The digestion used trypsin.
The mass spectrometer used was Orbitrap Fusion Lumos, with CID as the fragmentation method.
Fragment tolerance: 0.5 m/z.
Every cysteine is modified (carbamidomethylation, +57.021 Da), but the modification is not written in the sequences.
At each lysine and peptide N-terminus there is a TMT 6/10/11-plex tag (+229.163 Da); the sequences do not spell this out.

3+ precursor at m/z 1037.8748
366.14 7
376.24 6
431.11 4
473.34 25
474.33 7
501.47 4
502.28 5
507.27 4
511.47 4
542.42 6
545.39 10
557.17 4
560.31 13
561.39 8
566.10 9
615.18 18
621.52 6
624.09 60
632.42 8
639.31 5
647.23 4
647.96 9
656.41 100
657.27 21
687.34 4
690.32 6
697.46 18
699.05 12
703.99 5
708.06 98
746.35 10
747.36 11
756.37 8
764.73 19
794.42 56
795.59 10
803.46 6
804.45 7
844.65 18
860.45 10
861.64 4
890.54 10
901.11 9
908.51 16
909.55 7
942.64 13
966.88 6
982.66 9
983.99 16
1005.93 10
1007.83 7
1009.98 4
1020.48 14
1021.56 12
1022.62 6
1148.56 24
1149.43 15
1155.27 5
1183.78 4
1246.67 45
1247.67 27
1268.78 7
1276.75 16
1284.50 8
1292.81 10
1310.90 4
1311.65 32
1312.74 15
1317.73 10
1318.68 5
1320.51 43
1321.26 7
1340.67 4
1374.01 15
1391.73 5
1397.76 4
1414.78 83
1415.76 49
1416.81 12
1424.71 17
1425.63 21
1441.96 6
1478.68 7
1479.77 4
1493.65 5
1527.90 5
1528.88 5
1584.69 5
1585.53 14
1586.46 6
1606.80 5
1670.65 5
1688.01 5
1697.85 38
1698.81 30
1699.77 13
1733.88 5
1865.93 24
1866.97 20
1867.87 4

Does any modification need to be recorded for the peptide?
No modification to report.

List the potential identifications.
TTLSNGGCQYLCLPAPQINPHSPK (99%)

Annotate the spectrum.
376.24 -> y1; 473.34 -> y2; 474.33 -> y2+i; 511.47 -> y7(2+); 542.42 -> y3-18; 545.39 -> b3; 560.31 -> y3; 624.09 -> y9(2+); 632.42 -> b4; 656.41 -> b10(2+); 697.46 -> y4; 708.06 -> y11(2+); 746.35 -> b5; 794.42 -> y5; 795.59 -> y5+i; 803.46 -> b6; 844.65 -> y13(2+); 860.45 -> b7; 861.64 -> b7+i; 890.54 -> y6-18; 901.11 -> y14(2+); 908.51 -> y6; 909.55 -> y6+i; 982.66 -> y15(2+); 1020.48 -> b8; 1148.56 -> b9; 1149.43 -> b9+i; 1155.27 -> y18(2+); 1183.78 -> y19(2+); 1246.67 -> y9; 1247.67 -> y9+i; 1276.75 -> b21(2+); 1284.50 -> y21(2+); 1311.65 -> b10; 1312.74 -> b10+i; 1317.73 -> y10; 1318.68 -> y10+i; 1320.51 -> b22(2+); 1340.67 -> y22(2+); 1397.76 -> y11-17; 1414.78 -> y11; 1415.76 -> y11+i; 1424.71 -> b11; 1527.90 -> y12; 1528.88 -> y12+i; 1584.69 -> b12; 1688.01 -> y13; 1697.85 -> b13; 1698.81 -> b13+i; 1865.93 -> b15; 1866.97 -> b15+i

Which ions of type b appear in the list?
b3, b4, b5, b6, b7, b8, b9, b10, b11, b12, b13, b15, b21 and b22.

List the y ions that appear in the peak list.
y1, y2, y3, y4, y5, y6, y7, y9, y10, y11, y12, y13, y14, y15, y18, y19, y21 and y22.

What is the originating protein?
Low-density lipoprotein receptor (LDLR, P01130), residues 670 to 693.

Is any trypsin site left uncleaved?
The peptide contains none.